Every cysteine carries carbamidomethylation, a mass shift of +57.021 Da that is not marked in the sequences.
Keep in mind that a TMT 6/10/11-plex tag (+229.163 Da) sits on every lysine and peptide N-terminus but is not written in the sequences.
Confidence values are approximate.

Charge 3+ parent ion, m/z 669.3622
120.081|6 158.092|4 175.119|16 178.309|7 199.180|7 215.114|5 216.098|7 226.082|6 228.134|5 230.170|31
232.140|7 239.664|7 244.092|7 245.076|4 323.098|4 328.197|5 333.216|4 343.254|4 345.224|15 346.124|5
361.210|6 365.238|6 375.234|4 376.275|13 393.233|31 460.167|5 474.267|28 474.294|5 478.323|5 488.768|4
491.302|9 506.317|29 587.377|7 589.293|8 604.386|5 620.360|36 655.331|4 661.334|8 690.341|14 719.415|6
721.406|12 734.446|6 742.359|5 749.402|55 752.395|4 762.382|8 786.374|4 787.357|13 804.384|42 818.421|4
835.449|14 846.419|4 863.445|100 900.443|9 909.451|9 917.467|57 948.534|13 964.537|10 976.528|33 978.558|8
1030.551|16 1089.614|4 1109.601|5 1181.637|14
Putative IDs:
1. YINENLIINTDELGR (prob. 99%)
PTMs: only the fixed ones
Elemental formula: C85[13C]4H145N22[15N]O29
Theoretical neutral mass: 2005.0683 Da
Intensity explained: 78%
Measured neutral mass: 2005.065 Da
Fragment ions: 158.092 y(1)-NH3, 175.119 y(1), 215.114 y(2)-NH3, 216.098 internal-NT, 226.082 internal-NE-H2O, 228.134 internal-IN, 230.170 tag ion, 232.140 y(2), 244.092 internal-NE, 245.076 internal-DE, 328.197 y(3)-NH3, 345.224 y(3), 346.124 internal-TDE, 365.238 a(1), 393.233 b(1), 460.167 internal-NTDE, 474.267 y(4), 478.323 a(2), 506.317 b(2), 589.293 y(5), 620.360 b(3), 690.341 y(6), 721.406 a(4), 749.402 b(4), 786.374 y(7)-H2O, 787.357 y(7)-NH3, 804.384 y(7), 835.449 a(5), 846.419 b(5)-NH3, 863.445 b(5), 900.443 y(8)-NH3, 917.467 y(8), 948.534 a(6), 976.528 b(6), 1030.551 y(9), 1089.614 b(7)
Another precursor seems to contribute: MLLFTEVTR, charge 2, m/z 669.89; its peaks: 375.234 y(3), 474.294 b(2), 587.377 b(3), 734.446 b(4), 752.395 y(6), 964.537 b(6), 978.558 y(8)

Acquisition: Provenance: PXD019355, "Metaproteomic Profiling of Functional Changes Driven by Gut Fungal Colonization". The sample originates from Mus musculus. The proteins underwent trypsin digestion. Fragmentation: HCD; instrument: Orbitrap Fusion Lumos.